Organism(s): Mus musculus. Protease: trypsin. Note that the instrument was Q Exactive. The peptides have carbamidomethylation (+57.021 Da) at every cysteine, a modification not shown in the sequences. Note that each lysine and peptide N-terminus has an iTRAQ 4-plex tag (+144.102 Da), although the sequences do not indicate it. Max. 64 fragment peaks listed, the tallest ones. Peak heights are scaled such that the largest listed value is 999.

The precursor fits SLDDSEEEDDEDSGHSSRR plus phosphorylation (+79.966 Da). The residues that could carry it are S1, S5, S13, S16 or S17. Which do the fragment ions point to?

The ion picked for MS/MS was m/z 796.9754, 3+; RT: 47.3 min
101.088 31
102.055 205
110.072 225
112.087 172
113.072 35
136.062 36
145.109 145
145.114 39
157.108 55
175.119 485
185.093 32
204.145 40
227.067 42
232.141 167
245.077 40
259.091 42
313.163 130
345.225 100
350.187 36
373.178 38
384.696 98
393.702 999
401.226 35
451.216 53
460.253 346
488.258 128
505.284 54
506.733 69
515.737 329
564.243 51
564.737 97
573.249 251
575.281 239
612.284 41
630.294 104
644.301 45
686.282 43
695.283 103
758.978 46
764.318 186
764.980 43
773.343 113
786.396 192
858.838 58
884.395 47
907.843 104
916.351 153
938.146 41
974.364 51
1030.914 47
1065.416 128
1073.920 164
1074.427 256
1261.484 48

The peptide is SLDDS[Phospho]EEEDDEDSGHSSRR; the site is S5. Placement on S5 fits b1 at 232.141, b3 at 460.253 and b4 at 575.281; placement on S1 does not. The signal assigned to y7^2 at 393.702, y9^2 at 515.737 and y10^2 at 573.249 is compatible with S5 and not with S13. The site that agrees with y7^2 at 393.702, y9^2 at 515.737 and y10^2 at 573.249 is S5 and not S16.

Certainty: very strong, 99%
Peak assignments: 175.12 y1, 505.28 y4, 350.19 y6^2, 786.40 y7, 393.70 y7^2, 451.22 y8^2, 515.74 y9^2, 573.25 y10^2, 695.28 y12^2, 232.14 b1, 345.23 b2, 460.25 b3, 575.28 b4, 157.11 y1-H2O, 401.23 y3-NH3, 488.26 y4-NH3, 313.16 y5-NH3^2, 384.70 y7-H2O^2, 884.40 y8-NH3, 506.73 y9-H2O^2, 564.24 y10-H2O^2, 564.74 y10-NH3^2, 686.28 y12-H2O^2, 858.84 y15-H3PO4^2, 916.35 y16-H3PO4^2, 644.30 b5-H3PO4, 773.34 b6-H3PO4, 1261.48 b10-H3PO4, 204.15 a1, 764.32 precursor-H3PO4^3, 227.07 internal ED-H2O, 245.08 internal ED, 259.09 internal EE, 102.06 immonium E, 110.07 immonium H, 112.09 immonium R-NH3, 145.11 tag ion